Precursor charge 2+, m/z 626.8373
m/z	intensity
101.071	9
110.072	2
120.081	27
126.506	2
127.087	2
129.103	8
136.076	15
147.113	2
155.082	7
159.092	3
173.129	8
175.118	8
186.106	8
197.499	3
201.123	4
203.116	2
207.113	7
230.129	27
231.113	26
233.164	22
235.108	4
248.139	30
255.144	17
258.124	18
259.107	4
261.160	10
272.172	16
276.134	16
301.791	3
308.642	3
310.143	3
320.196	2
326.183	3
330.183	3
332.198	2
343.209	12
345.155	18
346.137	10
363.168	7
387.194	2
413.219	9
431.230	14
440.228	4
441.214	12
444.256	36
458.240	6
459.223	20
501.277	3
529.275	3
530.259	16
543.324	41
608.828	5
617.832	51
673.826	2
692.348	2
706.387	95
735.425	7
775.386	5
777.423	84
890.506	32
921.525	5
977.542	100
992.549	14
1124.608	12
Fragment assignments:
mz,ion
101.071,a1+
120.081,imm(F)
136.076,imm(Y)
173.129,int. SL-CO
175.118,y1+
201.123,int. SL
207.113,int. FS-CO
235.108,int. FS
248.139,a2+
255.144,y2-NH3+
258.124,b2-H2O+
259.107,b2-NH3+
272.172,y2+
276.134,b2+
326.183,y3-NH3+
343.209,y3+
345.155,b3-H2O+
346.137,b3-NH3+
363.168,b3+
444.256,y4+
458.240,b4-H2O+
459.223,b4-NH3+
529.275,b5-H2O+
530.259,b5-NH3+
543.324,y5+
617.832,precursor-H2O++
706.387,y6+
777.423,y7+
890.506,y8+
977.542,y9+
1124.608,y10+
Best candidate: QFSLAYVTAPR [very high]
PTMs: none; Mass error: -0.9 ppm; Matched intensity: 76%; Cleavages seen: 10 of 10; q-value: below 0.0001; Protein: Probable endonuclease LCL3 (SMACR_05033, A0A8S9A2R0); Residues: 30-40; Organism: Sordaria macrospora; Observed mass: 1251.660 Da; Order taken from the database: none

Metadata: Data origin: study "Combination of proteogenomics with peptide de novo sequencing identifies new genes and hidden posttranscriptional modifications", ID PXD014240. Species sampled: Sordaria macrospora. Sample conditions: strain: R19027 (wild type); genotype: wild type; genome: PRJNA391581; material: mycelium; time: 7 days; medium: BMM liquid medium; method: trypsin digestion, pH 8. The peptides result from digestion with trypsin.